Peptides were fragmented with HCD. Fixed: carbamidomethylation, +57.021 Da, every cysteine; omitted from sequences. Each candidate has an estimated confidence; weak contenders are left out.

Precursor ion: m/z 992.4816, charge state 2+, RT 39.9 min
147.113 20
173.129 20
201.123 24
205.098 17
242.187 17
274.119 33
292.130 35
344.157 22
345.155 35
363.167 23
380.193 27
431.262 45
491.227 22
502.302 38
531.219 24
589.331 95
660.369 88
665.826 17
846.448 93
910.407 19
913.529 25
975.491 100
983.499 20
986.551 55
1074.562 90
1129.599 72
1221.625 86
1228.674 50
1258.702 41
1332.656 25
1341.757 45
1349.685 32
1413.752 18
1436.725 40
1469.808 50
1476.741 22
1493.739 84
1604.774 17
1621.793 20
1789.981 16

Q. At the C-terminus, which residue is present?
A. The residue is lysine (K).

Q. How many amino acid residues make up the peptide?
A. Its length is 19 residues.

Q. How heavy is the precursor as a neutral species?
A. First m/z − 1.00728, then × 2: 1982.949 Da.

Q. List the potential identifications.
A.
1. FGSAQGSQFVEWASAGNLK, probability 99%

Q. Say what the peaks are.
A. 147.113: y1 | 205.098: b2 | 242.187: y2-H2O | 274.119: b3-H2O | 292.130: b3 | 344.157: internal GSAQ | 345.155: b4-H2O | 363.167: b4 | 431.262: y4 | 491.227: b5 | 502.302: y5 | 531.219: b6-NH3 | 589.331: y6 | 660.369: y7 | 846.448: y8 | 910.407: b9 | 975.491: y9 | 1074.562: y10 | 1221.625: y11 | 1332.656: y12-NH3 | 1349.685: y12 | 1436.725: y13 | 1493.739: y14 | 1604.774: y15-NH3 | 1621.793: y15

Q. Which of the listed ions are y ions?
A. y1, y4, y5, y6, y7, y8, y9, y10, y11, y12, y13, y14 and y15.

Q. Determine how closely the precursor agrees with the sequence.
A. With a calculated m/z of 992.4816, the error comes to 0.0 ppm.